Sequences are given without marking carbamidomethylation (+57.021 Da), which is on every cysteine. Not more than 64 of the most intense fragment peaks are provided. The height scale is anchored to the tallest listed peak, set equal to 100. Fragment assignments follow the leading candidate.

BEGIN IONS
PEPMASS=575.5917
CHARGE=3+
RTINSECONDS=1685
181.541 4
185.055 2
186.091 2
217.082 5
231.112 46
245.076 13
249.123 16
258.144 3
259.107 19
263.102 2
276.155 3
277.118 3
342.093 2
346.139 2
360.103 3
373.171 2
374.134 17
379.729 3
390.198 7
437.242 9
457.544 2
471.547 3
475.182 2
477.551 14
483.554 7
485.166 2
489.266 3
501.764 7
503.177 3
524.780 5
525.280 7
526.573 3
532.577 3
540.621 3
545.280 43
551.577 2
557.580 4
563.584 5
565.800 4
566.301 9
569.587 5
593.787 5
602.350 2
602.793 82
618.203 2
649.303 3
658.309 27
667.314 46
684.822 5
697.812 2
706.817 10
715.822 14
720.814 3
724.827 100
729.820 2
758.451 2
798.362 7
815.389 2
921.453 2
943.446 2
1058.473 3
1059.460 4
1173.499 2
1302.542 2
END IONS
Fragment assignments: 276.155 is y2, 390.198 is y3, 489.266 is y4, 602.350 is y5, 758.451 is y6, 379.729 is y6^2, 437.242 is y7^2, 501.764 is y8^2, 545.280 is y9^2, 602.793 is y10^2, 667.314 is y11^2, 724.827 is y12^2, 483.554 is y12^3, 798.362 is y13^2, 532.577 is y13^3, 277.118 is b2, 258.144 is y2-18, 373.171 is y3-17, 593.787 is y10-18^2, 658.309 is y11-18^2, 715.822 is y12-18^2, 259.107 is b2-18, 374.134 is b3-18, 503.177 is b4-18, 618.203 is b5-18, 249.123 is a2, 569.587 is p-18^3, 217.082 is int(SE), 245.076 is int(DE), 263.102 is int(FD), 342.093 is int(DED-18), 360.103 is int(DED)
Top candidate: EFDEDSEDRLVNEK
Confidence: 0.99
Close rivals: nothing close
Modified residues: none
Calculated mass: 1723.7537 Da
Intensity explained: 74%
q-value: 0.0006
From protein: Septin-9 (SEPTIN9, Q9UHD8)
Residues: 477-490
Species: Homo sapiens
Precursor neutral mass: 1723.753 Da

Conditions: The sample derives from Homo sapiens. The sample: treatment: in situ SDA crosslinking with UV; fraction: SEC fraction 10. The digesting enzyme was trypsin. The experiment used Orbitrap Eclipse as its mass spectrometer.